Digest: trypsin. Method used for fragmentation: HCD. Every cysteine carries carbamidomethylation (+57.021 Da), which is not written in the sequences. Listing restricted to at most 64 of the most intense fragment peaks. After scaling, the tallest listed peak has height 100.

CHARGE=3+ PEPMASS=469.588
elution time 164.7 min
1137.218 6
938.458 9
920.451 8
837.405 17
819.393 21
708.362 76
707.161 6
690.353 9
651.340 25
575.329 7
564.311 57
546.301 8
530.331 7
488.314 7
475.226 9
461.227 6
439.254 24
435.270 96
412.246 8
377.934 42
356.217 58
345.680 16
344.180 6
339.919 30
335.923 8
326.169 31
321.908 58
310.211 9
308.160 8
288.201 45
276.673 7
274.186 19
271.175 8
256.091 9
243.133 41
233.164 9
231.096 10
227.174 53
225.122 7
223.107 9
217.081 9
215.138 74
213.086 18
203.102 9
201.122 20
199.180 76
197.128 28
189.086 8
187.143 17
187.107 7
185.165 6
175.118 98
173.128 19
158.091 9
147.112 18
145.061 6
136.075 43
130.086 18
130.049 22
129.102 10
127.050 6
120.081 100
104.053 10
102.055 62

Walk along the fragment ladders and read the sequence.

Neutral mass 1405.742 Da (precursor m/z 469.588, 3+).

For the y series, read from the C-terminus and start from water plus a proton (19.018):
y1 175.118: +156.100 = R
y2 288.201: +113.083 = L/I
y3 435.270: +147.069 = F
y4 564.311: +129.041 = E
y5 651.340: +87.029 = S
y6 708.362: +57.022 = G
y7 837.405: +129.043 = E
y8 938.458: +101.053 = T
Between the last y ion and the whole peptide (MH+): 468.29 = a gap that this step does not resolve

b fragments, read from the N-terminus, starting with one proton (1.007):
b2 227.174: +226.167 = a gap consistent with L/I + L/I
b3 356.217: +129.043 = E

b 356.217 plus y 938.458 differs from the neutral mass plus two protons by 113.08 = L/I

Reading, N- to C-terminus: [226.167]ELTEGSEFLR (unresolved stretches are given as masses). Any L could be I.

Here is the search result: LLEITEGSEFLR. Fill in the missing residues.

226.167 = LL (calculated 226.168)
Calculated mass 1405.745 Da; observed 1405.742 Da.

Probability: 99%
Peak annotations: 102.055 immonium E, 120.081 immonium F, 127.050 int(GS-18), 145.061 int(GS), 158.091 y(1)-17, 175.118 y(1), 187.143 int(IT-28), 189.086 int(SE-28), 197.128 int(IT-18), 199.180 a(2), 203.102 int(TE-28), 213.086 int(TE-18), 215.138 int(IT), 217.081 int(SE), 225.122 int(LE-18), 227.174 b(2), 231.096 int(TE), 243.133 int(LE), 271.175 y(2)-17, 288.201 y(2), 326.169 int(EIT-18), 344.180 int(EIT), 345.680 y(6)-18^2, 356.217 b(3), 435.270 y(3), 546.301 y(4)-18, 564.311 y(4), 651.340 y(5), 690.353 y(6)-18, 708.362 y(6), 819.393 y(7)-18, 837.405 y(7), 920.451 y(8)-18, 938.458 y(8)